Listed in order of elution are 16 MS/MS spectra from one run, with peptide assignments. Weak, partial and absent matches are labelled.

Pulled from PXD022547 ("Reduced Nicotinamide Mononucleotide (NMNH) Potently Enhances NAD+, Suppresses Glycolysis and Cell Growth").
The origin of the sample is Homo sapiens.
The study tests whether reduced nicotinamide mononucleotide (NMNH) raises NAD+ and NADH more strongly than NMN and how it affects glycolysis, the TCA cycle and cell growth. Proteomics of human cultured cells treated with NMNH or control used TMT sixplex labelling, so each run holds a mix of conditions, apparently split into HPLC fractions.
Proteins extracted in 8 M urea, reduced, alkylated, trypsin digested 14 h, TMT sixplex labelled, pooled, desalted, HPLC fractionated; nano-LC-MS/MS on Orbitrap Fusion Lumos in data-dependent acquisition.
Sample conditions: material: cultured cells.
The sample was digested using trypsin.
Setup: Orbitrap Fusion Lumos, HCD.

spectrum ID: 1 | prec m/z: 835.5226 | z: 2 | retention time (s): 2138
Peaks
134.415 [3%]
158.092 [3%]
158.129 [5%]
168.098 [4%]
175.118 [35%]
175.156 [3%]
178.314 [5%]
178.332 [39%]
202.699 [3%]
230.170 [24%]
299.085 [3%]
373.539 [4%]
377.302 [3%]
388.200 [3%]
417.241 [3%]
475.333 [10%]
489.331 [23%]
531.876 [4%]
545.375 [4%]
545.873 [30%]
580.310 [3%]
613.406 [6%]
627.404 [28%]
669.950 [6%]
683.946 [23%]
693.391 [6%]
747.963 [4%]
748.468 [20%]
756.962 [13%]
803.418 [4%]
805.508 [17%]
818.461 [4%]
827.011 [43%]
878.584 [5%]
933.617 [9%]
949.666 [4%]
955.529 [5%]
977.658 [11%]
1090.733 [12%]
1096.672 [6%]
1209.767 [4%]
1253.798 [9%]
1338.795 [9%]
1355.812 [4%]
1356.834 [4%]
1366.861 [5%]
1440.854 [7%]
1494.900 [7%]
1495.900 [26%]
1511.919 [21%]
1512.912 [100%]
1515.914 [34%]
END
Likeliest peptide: (+229.16)-KK(+229.16)YVIYIER (85%) / K(+229.16)K(+229.16)YVIYIER (5%)
Too few site-determining ions to place the modification firmly.
Assigned peaks under the best match: 827.011 p-NH3++; 175.118 y1; 545.873 b5++; 627.404 b6++; 230.170 whole tag; 683.946 b7++; 489.331 b4++; 748.468 b8++; 1090.733 b5; 977.658 b4; 1253.798 b6; 693.391 y5; 878.584 b3; 955.529 y7; 158.092 y1-NH3; 580.310 y4; 417.241 y3

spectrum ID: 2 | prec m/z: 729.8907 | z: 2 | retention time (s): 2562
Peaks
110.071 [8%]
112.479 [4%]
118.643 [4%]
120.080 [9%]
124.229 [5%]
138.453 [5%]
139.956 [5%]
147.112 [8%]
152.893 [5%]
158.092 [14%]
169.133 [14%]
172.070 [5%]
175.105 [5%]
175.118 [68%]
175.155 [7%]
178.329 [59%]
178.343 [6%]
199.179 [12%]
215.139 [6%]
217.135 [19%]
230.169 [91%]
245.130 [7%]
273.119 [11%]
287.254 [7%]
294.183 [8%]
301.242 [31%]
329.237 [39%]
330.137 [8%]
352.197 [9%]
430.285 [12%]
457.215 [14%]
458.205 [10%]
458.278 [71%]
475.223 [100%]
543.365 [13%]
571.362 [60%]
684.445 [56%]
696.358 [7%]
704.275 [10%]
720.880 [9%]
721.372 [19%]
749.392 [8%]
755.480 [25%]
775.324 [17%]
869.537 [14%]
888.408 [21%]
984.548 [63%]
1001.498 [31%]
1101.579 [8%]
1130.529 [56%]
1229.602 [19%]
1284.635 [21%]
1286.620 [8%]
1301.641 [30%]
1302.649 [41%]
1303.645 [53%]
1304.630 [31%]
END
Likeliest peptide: (+229.16)-VEIIANDQGN(+0.98)R (99%)
Assigned peaks: 475.223 y4; 230.169 whole tag; 458.278 b2; 175.118 y1; 984.548 b7; 571.362 b3; 1130.529 y10; 684.445 b4; 329.237 b1; 301.242 a1; 1001.498 y9; 755.480 b5; 888.408 y8; 721.372 p-NH3++; 775.324 y7; 158.092 y1-NH3; 457.215 y4-H2O; 543.365 a3; 430.285 a2; 273.119 y2-NH3; 720.880 p-H2O++; 330.137 y3-NH3

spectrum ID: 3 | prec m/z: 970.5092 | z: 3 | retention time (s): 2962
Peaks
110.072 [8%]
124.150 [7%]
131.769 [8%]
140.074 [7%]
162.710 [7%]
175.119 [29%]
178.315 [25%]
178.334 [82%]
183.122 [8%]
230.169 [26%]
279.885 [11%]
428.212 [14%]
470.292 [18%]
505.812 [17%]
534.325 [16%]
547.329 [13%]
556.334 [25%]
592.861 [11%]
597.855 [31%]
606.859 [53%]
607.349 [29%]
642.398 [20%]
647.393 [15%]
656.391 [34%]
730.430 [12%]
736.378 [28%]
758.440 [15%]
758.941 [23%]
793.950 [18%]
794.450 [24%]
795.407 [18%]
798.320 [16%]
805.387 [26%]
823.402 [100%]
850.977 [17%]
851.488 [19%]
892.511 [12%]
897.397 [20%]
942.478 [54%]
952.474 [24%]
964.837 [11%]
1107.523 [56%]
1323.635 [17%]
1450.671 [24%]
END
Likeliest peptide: (+229.16)-QK(+229.16)HSATTVFGANTPIVSC(+57.02)NFDR with an M+1 precursor (99%)
Assigned peaks: 1107.523 y9; 606.859 b7++; 656.391 b8++; 597.855 b7-H2O++; 175.119 y1; 230.169 whole tag; 556.334 b6++; 794.450 b11++ isotope; 1450.671 y13; 758.941 b10++ isotope; 897.397 y7; 470.292 b4++; 793.950 b11++; 850.977 b12++; 505.812 b5++; 798.320 y6; 647.393 b8-H2O++; 758.440 b10++; 547.329 b6-H2O++; 110.072 immonium H

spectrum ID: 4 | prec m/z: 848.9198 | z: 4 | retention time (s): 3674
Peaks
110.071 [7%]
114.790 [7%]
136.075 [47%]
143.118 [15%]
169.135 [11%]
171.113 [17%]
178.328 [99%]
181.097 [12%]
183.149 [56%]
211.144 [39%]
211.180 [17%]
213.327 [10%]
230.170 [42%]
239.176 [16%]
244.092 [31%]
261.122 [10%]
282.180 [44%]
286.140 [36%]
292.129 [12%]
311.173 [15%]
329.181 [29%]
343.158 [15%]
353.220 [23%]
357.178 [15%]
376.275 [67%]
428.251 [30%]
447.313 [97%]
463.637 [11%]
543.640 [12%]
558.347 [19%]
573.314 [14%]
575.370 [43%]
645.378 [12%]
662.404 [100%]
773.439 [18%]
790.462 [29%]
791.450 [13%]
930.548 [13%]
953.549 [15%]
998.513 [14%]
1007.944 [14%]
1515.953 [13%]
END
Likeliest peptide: VADGLPLAASMQEDEQSGRDLQQYQSQAK(+229.16) (90%)
Assigned peaks: 662.404 y4; 447.313 y2; 376.275 y1; 183.149 internal LP-CO; 136.075 immonium Y; 282.180 internal PLA; 575.370 y3; 230.170 whole tag; 211.144 internal LP; 286.140 b3; 244.092 internal ADG; 790.462 y5; 353.220 internal PLAA; 558.347 y3-NH3; 773.439 y5-NH3; 171.113 b2; 143.118 a2; 343.158 b4; 357.178 internal DLQ; 292.129 internal QY; 645.378 y4-NH3

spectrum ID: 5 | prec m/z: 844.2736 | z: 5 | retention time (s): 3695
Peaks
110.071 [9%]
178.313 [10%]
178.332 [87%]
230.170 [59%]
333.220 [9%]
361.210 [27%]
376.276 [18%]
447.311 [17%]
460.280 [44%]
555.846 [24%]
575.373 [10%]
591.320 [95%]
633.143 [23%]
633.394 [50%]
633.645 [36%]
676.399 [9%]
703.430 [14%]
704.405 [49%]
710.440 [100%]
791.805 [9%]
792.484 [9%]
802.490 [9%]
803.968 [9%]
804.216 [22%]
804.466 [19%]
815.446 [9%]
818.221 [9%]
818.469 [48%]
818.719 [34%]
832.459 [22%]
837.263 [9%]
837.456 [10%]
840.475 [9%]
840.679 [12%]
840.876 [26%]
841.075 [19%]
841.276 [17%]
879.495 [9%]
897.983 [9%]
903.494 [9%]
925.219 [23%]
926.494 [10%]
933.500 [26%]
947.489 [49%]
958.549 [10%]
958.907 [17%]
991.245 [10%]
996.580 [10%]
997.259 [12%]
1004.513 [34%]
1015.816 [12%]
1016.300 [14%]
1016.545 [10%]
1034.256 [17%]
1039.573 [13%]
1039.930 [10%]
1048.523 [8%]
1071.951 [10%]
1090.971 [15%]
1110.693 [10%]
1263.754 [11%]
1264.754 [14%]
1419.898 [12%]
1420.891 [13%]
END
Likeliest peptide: (+229.16)-MVMIQDGPQNTGADK(+229.16)PLRITGDPYK(+229.16)VQQAK(+229.16) with an M+1 precursor (98%)
Assigned peaks: 710.440 y8++; 591.320 b3; 230.170 whole tag; 947.489 b6; 704.405 b4; 460.280 b2; 1004.513 b7; 361.210 b1; 840.876 p-H2O^5 2nd isotope; 832.459 b5; 804.466 a5; 841.075 p-H2O^5 3rd isotope; 376.276 y1; 447.311 y2; 703.430 y4; 840.679 p-H2O^5 isotope; 996.580 y21+++; 575.373 y3; 333.220 a1; 840.475 p-H2O^5; 802.490 y5

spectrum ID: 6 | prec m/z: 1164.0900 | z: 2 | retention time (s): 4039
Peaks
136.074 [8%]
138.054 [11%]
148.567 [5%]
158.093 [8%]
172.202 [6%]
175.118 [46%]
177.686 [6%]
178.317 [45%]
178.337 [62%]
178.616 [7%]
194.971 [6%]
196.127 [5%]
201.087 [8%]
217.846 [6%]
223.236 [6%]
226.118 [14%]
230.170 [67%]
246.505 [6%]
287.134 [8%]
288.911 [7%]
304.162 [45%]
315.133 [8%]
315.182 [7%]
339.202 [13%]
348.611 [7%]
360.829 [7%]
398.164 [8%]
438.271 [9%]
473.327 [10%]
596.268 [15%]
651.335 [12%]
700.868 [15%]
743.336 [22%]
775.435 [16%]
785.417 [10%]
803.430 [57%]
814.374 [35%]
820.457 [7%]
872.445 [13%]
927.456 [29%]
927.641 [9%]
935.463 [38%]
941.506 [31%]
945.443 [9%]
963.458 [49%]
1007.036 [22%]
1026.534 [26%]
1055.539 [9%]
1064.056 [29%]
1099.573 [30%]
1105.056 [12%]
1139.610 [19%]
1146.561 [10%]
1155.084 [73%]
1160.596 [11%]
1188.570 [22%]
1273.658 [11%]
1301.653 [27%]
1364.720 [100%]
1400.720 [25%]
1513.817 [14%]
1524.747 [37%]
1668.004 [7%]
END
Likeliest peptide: EANMK(+229.16)C(+57.02)PQIVIAFYEER (99%)
Assigned peaks: 1364.720 y11; 1155.084 p-H2O++; 230.170 whole tag; 803.430 b5; 963.458 b6; 175.118 y1; 304.162 y2; 935.463 a6; 1524.747 y12; 814.374 y6; 941.506 y13++; 1099.573 y16++; 1064.056 y15++; 927.456 y7; 1301.653 b9; 1026.534 y8; 1400.720 b10; 1007.036 y14++; 1188.570 b8; 743.336 y5; 1139.610 y9; 775.435 a5; 700.868 b10++; 596.268 y4; 226.118 internal PQ; 1513.817 b11; 339.202 internal PQI; 651.335 b9++; 1273.658 a9; 785.417 b5-H2O; 438.271 internal PQIV; 1055.539 y15-NH3++; 945.443 b6-H2O; 287.134 a3; 158.093 y1-NH3; 201.087 b2; 315.133 b3; 136.074 immonium Y

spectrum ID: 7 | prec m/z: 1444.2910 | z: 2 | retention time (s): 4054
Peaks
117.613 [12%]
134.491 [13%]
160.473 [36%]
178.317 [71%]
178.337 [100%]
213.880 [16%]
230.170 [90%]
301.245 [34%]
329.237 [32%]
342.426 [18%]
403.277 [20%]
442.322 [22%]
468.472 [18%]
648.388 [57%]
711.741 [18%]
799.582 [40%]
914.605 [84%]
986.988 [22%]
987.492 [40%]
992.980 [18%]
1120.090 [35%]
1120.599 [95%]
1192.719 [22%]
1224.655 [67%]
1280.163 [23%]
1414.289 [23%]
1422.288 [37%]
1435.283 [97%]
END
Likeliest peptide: (+229.16)-VIK(+229.16)DFMIQGGDFTRGDGTGGK(+229.16) with an M+1 precursor (90%)
Assigned peaks: 1435.283 p-NH3++; 1120.599 b16++ isotope; 230.170 whole tag; 914.605 b4; 1224.655 y10; 648.388 y5; 799.582 b3; 987.492 y17++ isotope; 1120.090 b16++; 301.245 a1; 329.237 b1; 986.988 y17++; 442.322 b2; 1192.719 b6

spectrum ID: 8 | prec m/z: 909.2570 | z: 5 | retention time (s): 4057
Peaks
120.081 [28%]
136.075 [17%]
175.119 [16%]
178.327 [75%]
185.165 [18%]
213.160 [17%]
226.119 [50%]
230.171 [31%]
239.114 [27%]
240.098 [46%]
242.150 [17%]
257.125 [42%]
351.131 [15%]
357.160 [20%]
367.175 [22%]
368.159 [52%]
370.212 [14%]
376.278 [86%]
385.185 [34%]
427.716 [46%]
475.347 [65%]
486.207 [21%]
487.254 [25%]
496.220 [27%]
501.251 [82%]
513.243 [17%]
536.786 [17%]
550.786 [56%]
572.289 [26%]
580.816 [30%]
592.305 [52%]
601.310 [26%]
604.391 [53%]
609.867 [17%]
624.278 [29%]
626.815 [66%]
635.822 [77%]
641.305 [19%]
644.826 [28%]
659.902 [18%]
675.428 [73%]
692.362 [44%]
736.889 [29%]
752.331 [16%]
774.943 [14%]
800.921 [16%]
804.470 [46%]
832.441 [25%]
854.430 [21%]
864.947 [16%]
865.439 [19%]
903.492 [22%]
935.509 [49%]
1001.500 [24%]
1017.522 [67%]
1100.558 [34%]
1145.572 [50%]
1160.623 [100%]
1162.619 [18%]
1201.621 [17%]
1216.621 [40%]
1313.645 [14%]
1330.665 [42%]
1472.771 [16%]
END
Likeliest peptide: (+229.16)-TQHEEFVTSLAQQQQQQQQQQQQLQMPQMEAEVK(+229.16) with an M+1 precursor (80%)
Assigned peaks: 1160.623 y8; 376.278 y1; 501.251 b6++; 635.822 b9-H2O++; 675.428 y4; 475.347 y2; 550.786 b7++; 604.391 y3; 592.305 b8-H2O++; 226.119 internal PQ; 935.509 y6; 427.716 b5++; 804.470 y5; 692.362 b10-H2O++; 257.125 internal QQ; 385.185 internal QQQ; 1100.558 b7; 230.171 whole tag; 580.816 y8++; 736.889 b11++; 120.081 immonium F; 644.826 b9++; 601.310 b8++; 1001.500 b6; 854.430 b5; 486.207 internal PQME; 357.160 internal QMP; 1201.621 b8; 513.243 internal QQQQ; 242.150 internal QL; 864.947 b13++; 1472.771 b11; 800.921 b12++; 370.212 internal QQL

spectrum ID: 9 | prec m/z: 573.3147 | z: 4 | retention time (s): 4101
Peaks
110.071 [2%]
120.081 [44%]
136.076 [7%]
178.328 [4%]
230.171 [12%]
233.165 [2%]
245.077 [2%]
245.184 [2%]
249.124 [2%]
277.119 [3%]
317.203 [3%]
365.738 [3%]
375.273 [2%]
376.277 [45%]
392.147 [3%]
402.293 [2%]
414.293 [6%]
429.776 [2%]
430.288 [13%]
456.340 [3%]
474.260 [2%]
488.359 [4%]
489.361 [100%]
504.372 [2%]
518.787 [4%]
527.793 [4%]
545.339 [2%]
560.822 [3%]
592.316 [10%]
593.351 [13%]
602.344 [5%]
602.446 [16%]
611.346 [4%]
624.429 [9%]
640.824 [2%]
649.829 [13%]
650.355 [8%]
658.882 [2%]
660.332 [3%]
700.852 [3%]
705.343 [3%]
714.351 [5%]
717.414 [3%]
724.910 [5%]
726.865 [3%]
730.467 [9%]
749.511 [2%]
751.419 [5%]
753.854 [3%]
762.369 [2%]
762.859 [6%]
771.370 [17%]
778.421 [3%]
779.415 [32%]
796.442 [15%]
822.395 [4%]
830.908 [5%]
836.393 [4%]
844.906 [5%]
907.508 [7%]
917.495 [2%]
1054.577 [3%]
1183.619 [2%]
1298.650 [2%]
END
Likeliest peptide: SIYGEK(+229.16)FEDENFILK(+229.16) (99%)
Assigned peaks: 489.361 y2; 376.277 y1; 120.081 immonium F; 771.370 b11++; 602.446 y3; 649.829 b9++; 230.171 whole tag; 592.316 b8++; 907.508 b6; 136.076 immonium Y; 762.859 b11-NH3++; 844.906 b12++; 714.351 b10++; 527.793 b7++; 836.393 b12-NH3++; 518.787 b7-H2O++; 392.147 internal FED; 277.119 internal FE; 1054.577 b7; 705.343 b10-H2O++; 640.824 b9-H2O++; 245.077 internal ED; 245.184 y2++; 249.124 internal FE-CO; 1183.619 b8; 762.369 b11-H2O++; 749.511 y4; 1298.650 b9

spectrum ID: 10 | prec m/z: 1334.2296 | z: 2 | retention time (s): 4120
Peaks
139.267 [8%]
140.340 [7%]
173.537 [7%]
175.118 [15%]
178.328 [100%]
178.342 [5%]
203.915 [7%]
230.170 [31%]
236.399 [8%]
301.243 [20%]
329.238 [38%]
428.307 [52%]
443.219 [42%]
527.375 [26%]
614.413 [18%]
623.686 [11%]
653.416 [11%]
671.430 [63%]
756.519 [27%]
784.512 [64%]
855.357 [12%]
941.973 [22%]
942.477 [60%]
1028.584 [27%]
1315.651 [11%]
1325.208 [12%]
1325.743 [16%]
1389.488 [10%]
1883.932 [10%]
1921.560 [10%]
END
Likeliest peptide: (+229.16)-VVVSGLPPSGSWQDLK(+229.16)DHMR with an M+1 precursor (90%)
Assigned peaks: 784.512 b6; 671.430 b5; 942.477 y14++ isotope; 428.307 b2; 443.219 y3; 329.238 b1; 230.170 whole tag; 1028.584 y6; 756.519 a6; 527.375 b3; 941.973 y14++; 301.243 a1; 614.413 b4; 175.118 y1; 1325.208 p-NH3++; 653.416 b5-H2O

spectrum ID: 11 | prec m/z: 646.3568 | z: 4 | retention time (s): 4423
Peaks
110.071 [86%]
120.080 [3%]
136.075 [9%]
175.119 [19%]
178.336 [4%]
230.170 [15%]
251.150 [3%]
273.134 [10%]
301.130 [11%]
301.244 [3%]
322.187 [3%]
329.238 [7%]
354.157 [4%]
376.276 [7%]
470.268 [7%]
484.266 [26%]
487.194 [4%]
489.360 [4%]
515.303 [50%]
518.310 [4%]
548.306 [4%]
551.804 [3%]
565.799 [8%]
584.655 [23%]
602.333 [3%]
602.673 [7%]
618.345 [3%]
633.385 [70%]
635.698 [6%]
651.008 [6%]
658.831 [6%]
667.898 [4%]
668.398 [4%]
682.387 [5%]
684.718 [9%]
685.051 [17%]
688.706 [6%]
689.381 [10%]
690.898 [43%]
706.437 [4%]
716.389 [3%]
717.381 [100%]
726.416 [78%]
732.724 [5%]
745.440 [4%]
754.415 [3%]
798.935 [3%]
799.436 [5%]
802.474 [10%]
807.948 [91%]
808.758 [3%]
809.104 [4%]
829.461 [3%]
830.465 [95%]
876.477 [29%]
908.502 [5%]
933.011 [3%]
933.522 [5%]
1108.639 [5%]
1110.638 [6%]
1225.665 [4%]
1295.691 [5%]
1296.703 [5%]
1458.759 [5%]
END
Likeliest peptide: (+229.16)-VADMALHYAN(+0.98)K(+229.16)YNIMLVR with an M+1 precursor (90%)
Assigned peaks: 717.381 b5; 830.465 b6; 807.948 y11++; 110.071 immonium H; 726.416 y10++; 633.385 y8++; 515.303 b3; 690.898 y9++; 876.477 y12++; 484.266 b7++; 584.655 y12+++; 175.119 y1; 230.170 whole tag; 301.130 internal HY; 689.381 a5; 273.134 internal HY-CO; 802.474 a6; 136.075 immonium Y; 565.799 b8++; 329.238 b1; 651.008 b13+++; 658.831 b10++; 688.706 b14+++; 908.502 y7; 799.436 y11-NH3++; 682.387 y9-NH3++; 487.194 internal HYAN(+0.98); 745.440 y6; 518.310 y4; 322.187 internal ALH; 251.150 y4-NH3++; 933.011 y13++; 301.244 a1

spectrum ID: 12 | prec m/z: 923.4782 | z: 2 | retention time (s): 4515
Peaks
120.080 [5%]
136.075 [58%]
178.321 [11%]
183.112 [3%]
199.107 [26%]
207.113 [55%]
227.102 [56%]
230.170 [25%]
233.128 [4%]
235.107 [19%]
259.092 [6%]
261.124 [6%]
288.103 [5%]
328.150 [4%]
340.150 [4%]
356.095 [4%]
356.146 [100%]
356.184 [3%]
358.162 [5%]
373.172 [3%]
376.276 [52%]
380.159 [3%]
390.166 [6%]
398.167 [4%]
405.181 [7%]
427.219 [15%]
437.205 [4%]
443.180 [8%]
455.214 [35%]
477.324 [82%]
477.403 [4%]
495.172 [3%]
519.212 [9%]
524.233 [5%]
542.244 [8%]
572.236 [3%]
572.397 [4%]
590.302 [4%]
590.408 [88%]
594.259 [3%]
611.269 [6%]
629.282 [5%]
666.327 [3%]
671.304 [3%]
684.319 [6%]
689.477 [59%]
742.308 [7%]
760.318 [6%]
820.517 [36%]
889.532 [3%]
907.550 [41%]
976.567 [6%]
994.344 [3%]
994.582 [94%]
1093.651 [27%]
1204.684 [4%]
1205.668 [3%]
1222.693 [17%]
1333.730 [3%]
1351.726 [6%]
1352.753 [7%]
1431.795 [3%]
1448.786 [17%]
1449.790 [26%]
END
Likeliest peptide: SFYPEEVSSMVLTK(+229.16) (99%)
Assigned peaks: 356.146 internal PEE; 994.582 y7; 590.408 y3; 477.324 y2; 689.477 y4; 136.075 immonium Y; 227.102 internal PE; 207.113 a2; 376.276 y1; 907.550 y6; 820.517 y5; 455.214 internal PEEV; 1093.651 y8; 1449.790 y11 isotope; 199.107 internal PE-CO; 230.170 whole tag; 235.107 b2; 1448.786 y11; 1222.693 y9; 519.212 internal YPEE; 542.244 internal PEEVS; 405.181 internal VSSM; 976.567 y7-H2O; 390.166 internal YPE; 259.092 internal EE; 261.124 internal YP; 1351.726 y10; 358.162 internal EEV; 120.080 immonium F; 629.282 internal PEEVSS; 233.128 internal YP-CO; 340.150 internal EEV-H2O; 1204.684 y9-H2O; 572.397 y3-H2O; 380.159 b3-H2O; 1205.668 y9-NH3; 889.532 y6-H2O; 1333.730 y10-H2O

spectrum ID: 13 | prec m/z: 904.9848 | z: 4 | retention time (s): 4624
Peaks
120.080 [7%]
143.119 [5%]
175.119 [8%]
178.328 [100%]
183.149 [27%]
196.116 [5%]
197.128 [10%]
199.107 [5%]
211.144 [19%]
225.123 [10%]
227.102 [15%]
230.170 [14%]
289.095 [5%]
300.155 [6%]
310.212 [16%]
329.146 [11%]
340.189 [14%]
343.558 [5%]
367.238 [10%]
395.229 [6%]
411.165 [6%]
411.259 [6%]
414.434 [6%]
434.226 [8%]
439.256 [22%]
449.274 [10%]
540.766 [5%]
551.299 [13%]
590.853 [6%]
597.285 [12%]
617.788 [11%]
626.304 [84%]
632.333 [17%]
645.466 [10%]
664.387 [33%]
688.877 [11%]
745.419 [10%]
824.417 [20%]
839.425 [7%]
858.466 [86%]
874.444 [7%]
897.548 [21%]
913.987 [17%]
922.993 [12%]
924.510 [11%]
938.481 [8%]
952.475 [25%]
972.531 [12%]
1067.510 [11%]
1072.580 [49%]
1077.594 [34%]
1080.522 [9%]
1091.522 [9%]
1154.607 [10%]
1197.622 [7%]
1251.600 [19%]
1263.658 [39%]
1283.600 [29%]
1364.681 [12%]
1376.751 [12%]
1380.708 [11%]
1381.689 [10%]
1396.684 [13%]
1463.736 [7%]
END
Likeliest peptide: (+229.16)-YASIC(+57.02)QQNGIVPIVEPEILPD(-18.01)GDHDLK(+229.16)R (45%) / (+229.16)-YASIC(+57.02)QQNGIVPIVEPEILPDGD(-18.01)HDLK(+229.16)R (45%)
Too few site-determining ions to place the modification firmly.
Assigned peaks under the best match: 858.466 y13++; 1263.658 y9; 1077.594 y17++; 664.387 b4; 183.149 internal PI-CO; 952.475 b6; 439.256 internal PIVE; 897.548 y5; 824.417 b5; 1251.600 b9; 211.144 internal PI; 632.333 y9++; 913.987 y14-H2O++; 310.212 internal IVP; 227.102 internal EP; 340.189 internal PEI; 230.170 whole tag; 551.299 b3; 1364.681 b10; 972.531 y15++; 1376.751 y10; 922.993 y14++; 688.877 y10++; 745.419 y11++; 645.466 y3; 197.128 internal VP; 449.274 y5++; 1080.522 b7; 175.119 y1; 1463.736 b11; 199.107 internal EP-CO; 289.095 internal C(+57.02)Q

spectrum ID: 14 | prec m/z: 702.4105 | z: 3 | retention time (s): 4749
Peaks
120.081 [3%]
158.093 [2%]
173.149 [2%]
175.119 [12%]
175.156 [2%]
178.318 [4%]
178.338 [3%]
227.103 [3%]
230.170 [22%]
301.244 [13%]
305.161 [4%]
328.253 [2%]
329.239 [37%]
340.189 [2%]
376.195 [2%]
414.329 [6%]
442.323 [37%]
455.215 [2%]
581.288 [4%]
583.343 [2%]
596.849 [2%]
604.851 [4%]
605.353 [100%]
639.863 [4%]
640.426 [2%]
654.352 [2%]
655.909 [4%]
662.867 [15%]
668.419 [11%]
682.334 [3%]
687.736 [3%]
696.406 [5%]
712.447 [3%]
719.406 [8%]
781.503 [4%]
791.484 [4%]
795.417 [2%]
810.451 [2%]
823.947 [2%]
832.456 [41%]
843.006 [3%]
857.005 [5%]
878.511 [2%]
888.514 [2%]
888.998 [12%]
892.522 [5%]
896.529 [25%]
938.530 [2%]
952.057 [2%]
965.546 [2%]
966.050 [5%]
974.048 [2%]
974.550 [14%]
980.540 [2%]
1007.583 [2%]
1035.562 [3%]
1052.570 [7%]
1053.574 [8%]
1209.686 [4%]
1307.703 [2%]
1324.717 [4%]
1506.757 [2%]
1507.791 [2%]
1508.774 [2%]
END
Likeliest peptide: (+229.16)-VIPELN(+0.98)GK(+229.16)LTGMAFR (99%)
Assigned peaks: 605.353 y9++; 832.456 y13++; 329.239 b1; 442.323 b2; 896.529 b6; 230.170 whole tag; 662.867 y10++; 301.244 a1; 888.998 y14++; 175.119 y1; 668.419 b4; 719.406 y11++; 414.329 a2; 892.522 b13++; 857.005 b12++; 966.050 b14++; 696.406 p-H2O+++; 781.503 b5; 791.484 b11++; 1324.717 y10; 305.161 y2-NH3; 581.288 y5; 655.909 b8++; 120.081 immonium F; 682.334 y6; 712.447 b9++; 227.103 internal PE; 640.426 a4; 795.417 y7; 823.947 y13-NH3++; 455.215 internal PELN(+0.98); 654.352 y10-NH3++; 878.511 b6-H2O; 376.195 y3-NH3; 158.093 y1-NH3; 340.189 internal IPE; 1307.703 y10-NH3

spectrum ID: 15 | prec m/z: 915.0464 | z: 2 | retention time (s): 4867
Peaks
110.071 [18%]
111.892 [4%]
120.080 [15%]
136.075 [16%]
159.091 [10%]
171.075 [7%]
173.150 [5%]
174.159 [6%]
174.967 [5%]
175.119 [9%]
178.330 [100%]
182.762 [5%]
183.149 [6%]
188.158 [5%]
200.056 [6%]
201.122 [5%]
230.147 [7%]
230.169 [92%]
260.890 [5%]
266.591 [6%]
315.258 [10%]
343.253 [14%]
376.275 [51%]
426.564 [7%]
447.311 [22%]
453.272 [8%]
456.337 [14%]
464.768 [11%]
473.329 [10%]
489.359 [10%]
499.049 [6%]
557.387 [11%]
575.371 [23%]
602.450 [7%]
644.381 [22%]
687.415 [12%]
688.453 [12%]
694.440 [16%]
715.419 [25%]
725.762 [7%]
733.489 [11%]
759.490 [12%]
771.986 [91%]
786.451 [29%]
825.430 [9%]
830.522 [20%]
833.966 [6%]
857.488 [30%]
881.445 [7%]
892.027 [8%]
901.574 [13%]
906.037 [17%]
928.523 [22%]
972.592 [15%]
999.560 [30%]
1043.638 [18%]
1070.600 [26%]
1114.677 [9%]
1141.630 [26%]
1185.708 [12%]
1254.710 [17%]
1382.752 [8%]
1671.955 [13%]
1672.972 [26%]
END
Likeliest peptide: (+229.16)-VDK(+72.02)AAAAAAALQAK(+229.16) (75%)
Assigned peaks: 230.169 whole tag; 376.275 y1; 857.488 b6; 999.560 b8; 786.451 b5; 1070.600 b9; 1141.630 b10; 715.419 b4; 575.371 y3; 928.523 b7; 447.311 y2; 644.381 b3; 830.522 y6; 1043.638 y9; 1254.710 b11; 906.037 p-H2O++; 972.592 y8; 901.574 y7; 688.453 y4; 759.490 y5; 1185.708 y11; 464.768 b7++; 1114.677 y10

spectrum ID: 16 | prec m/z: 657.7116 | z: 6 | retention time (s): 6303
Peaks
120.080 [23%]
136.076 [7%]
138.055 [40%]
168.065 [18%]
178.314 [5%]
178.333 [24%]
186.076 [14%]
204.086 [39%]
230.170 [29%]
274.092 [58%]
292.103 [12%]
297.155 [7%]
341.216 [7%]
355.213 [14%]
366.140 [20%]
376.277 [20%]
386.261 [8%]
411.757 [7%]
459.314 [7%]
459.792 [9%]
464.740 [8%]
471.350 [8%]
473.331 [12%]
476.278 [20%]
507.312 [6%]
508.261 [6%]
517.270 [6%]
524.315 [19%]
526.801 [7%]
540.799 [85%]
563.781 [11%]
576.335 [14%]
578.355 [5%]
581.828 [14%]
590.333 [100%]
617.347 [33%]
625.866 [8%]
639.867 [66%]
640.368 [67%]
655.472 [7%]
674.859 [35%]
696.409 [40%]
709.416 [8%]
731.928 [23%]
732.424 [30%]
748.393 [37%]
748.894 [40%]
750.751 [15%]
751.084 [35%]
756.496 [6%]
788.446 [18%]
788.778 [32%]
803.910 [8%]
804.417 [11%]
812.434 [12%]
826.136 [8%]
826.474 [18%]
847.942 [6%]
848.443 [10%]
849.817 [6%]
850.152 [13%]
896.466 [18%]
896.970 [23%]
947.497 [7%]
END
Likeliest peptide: (+229.16)-ALTGHLEEVVLALLK(+229.16)TPAQFDADELRAAMK(+229.16) with an M+3 precursor (85%) / (+229.16)-ALTGHLEEVVLALLK(+229.16)TPAQ(+0.98)FDADELRAAMK(+229.16) with an M+2 precursor (15%)
The extra dalton could be deamidation or an isotope peak.
Assigned peaks under the best match: 590.333 b9++; 540.799 b8++; 640.368 b10++ isotope; 639.867 b10++; 696.409 b11++; 748.894 y11++ isotope; 748.393 y11++; 674.859 y10++; 751.084 y16+++ isotope; 617.347 y9++; 788.778 y17+++ isotope; 732.424 b12++ isotope; 230.170 whole tag; 731.928 b12++; 896.970 y14++ isotope; 120.080 immonium F; 476.278 b7++; 376.277 y1; 524.315 y7++; 896.466 y14++; 826.474 y18+++ isotope; 788.446 y17+++; 750.751 y16+++; 355.213 b5++; 581.828 y8++; 850.152 y19+++ isotope; 804.417 y12-NH3++ isotope; 848.443 y13++ isotope; 459.792 y6++; 803.910 y12-NH3++; 709.416 b5; 471.350 internal LK(+229.16); 826.136 y18+++; 411.757 b6++; 297.155 internal PAQ; 655.472 internal ALLK(+229.16); 459.314 internal K(+229.16)T; 847.942 y13++; 849.817 y19+++; 507.312 y2; 578.355 y3